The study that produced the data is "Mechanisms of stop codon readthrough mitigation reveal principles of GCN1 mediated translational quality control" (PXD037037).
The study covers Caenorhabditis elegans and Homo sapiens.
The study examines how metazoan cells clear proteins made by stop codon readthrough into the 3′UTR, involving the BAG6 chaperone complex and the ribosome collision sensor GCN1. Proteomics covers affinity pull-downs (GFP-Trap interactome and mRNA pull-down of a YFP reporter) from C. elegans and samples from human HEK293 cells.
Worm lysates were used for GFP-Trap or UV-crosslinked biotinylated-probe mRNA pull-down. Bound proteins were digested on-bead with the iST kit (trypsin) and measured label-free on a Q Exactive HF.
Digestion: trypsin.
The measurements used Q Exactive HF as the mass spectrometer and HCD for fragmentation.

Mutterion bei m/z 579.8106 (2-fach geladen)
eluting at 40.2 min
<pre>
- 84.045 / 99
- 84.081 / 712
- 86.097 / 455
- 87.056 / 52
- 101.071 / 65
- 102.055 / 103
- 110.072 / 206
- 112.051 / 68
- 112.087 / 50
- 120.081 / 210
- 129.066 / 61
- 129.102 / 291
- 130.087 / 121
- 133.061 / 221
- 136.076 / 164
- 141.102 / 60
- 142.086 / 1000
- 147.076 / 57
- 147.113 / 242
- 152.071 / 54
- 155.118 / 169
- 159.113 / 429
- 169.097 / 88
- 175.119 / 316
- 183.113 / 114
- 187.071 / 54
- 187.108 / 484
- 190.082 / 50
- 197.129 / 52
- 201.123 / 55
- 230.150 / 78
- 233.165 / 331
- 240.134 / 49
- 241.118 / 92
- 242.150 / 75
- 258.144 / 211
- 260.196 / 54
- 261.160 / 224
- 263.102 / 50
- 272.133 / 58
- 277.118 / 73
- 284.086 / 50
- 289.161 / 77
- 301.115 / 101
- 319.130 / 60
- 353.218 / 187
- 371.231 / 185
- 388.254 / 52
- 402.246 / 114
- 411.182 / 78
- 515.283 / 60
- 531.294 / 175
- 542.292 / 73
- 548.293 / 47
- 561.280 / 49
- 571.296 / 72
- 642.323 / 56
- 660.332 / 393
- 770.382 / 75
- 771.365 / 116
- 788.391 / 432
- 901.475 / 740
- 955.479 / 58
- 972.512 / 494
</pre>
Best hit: K(cm)ALQEELNR
Certainty: 0.75
Measured neutral mass: 1157.607 Da
Peak identities: [(84.05, "immonium E-H2O"), (86.10, "immonium L/I"), (87.06, "immonium N"), (101.07, "immonium Q"), (102.06, "immonium E"), (112.09, "immonium R-NH3"), (159.11, "a1"), (175.12, "y1"), (230.15, "a2"), (240.13, "b2-H2O"), (241.12, "b2-NH3"), (242.15, "int. LQ"), (258.14, "b2"), (272.13, "y2-NH3"), (289.16, "y2"), (353.22, "b3-H2O"), (371.23, "b3"), (402.25, "y3"), (531.29, "y4"), (571.30, "parent-NH3²⁺"), (642.32, "y5-H2O"), (660.33, "y5"), (770.38, "y6-H2O"), (771.37, "y6-NH3"), (788.39, "y6"), (901.48, "y7"), (955.48, "y8-NH3"), (972.51, "y8")]